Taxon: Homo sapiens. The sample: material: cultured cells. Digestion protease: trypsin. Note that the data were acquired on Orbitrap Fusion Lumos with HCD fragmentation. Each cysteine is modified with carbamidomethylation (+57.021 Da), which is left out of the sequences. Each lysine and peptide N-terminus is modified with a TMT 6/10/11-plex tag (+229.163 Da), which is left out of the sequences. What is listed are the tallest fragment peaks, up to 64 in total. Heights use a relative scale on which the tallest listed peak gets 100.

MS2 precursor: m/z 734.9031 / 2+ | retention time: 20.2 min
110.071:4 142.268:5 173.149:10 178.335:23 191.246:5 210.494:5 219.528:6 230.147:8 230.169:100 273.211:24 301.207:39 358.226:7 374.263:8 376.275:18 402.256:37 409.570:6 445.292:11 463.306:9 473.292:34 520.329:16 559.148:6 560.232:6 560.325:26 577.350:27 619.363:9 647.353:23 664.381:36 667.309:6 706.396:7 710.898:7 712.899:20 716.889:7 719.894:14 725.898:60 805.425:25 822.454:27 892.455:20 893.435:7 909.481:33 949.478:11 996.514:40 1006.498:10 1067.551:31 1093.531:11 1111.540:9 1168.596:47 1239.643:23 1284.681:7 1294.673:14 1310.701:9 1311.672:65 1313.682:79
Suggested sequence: ATASSSASGGSK
Reliability: 99%
Mods: only the fixed ones | Chemical formula: C54[13C]8H107N15[15N]2O23 | Theoretical neutral mass: 1467.7935 Da | Precursor error: -1.2 ppm | Share of listed intensity explained: 67% | Backbone bonds with an ion: 10 of 11 | Protein match: ATP-dependent RNA helicase SUPV3L1, mitochondrial (SUPV3L1, Q8IYB8) | Protein positions: 46-57 | Observed mass: 1467.792 Da | Specificity: one end was not made by the enzyme
Peaks accounted for:
110.071 4 ?
142.268 5 ?
173.149 10 ?
178.335 23 ?
191.246 5 ?
210.494 5 ?
219.528 6 ?
230.147 8 ?
230.169 100 tag ion
273.211 24 a1
301.207 39 b1
358.226 7 ?
374.263 8 a2
376.275 18 y1
402.256 37 b2
409.570 6 ?
445.292 11 a3
463.306 9 y2
473.292 34 b3
520.329 16 y3
559.148 6 ?
560.232 6 ?
560.325 26 b4
577.350 27 y4
619.363 9 a5
647.353 23 b5
664.381 36 y5
667.309 6 ?
706.396 7 ?
710.898 7 ?
712.899 20 ?
716.889 7 ?
719.894 14 ?
725.898 60 parent-18(2+)
805.425 25 b7
822.454 27 y7
892.455 20 b8
893.435 7 ?
909.481 33 y8
949.478 11 b9
996.514 40 y9
1006.498 10 b10
1067.551 31 y10
1093.531 11 b11
1111.540 9 ?
1168.596 47 y11
1239.643 23 ?
1284.681 7 ?
1294.673 14 ?
1310.701 9 ?
1311.672 65 ?
1313.682 79 ?